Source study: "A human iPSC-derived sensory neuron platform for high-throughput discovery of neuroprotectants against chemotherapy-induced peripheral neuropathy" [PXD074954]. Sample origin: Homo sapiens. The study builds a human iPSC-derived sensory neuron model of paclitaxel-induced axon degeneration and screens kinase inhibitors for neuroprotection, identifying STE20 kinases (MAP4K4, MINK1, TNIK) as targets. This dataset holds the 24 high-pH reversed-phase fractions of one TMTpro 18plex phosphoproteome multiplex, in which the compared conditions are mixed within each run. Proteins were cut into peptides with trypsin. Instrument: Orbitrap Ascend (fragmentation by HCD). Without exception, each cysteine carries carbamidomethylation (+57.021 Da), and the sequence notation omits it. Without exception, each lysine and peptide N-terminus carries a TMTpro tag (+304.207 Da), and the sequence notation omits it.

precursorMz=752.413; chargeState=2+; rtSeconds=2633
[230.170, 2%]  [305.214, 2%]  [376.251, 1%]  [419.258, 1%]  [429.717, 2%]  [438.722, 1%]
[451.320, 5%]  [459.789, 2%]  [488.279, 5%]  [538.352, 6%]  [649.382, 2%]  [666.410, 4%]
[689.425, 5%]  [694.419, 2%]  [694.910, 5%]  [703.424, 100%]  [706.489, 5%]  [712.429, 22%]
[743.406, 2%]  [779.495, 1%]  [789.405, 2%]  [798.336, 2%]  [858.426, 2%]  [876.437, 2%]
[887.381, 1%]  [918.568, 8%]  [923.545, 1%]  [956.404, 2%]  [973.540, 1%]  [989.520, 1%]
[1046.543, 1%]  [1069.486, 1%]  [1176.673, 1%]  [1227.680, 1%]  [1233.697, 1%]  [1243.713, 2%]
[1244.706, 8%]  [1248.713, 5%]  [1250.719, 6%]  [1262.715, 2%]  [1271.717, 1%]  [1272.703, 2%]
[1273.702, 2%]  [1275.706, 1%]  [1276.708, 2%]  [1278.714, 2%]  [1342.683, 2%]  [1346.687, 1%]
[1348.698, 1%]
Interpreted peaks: 305.214 -> intact tag, 419.258 -> b1, 451.320 -> y1, 459.789 -> y5++, 488.279 -> b2-H3PO4, 703.424 -> prec-H3PO4++, 706.489 -> y3, 743.406 -> prec-H2O++, 798.336 -> b4, 918.568 -> y5
Best hit: NS[Phospho]PDRVK, highly likely
Modified residues: phosphorylation on S2; Elemental formula: C49[13C]14H109N14[15N]4O21P; Monoisotopic mass: 1502.8103 Da; Share of listed intensity explained: 54%; Measured neutral mass: 1502.811 Da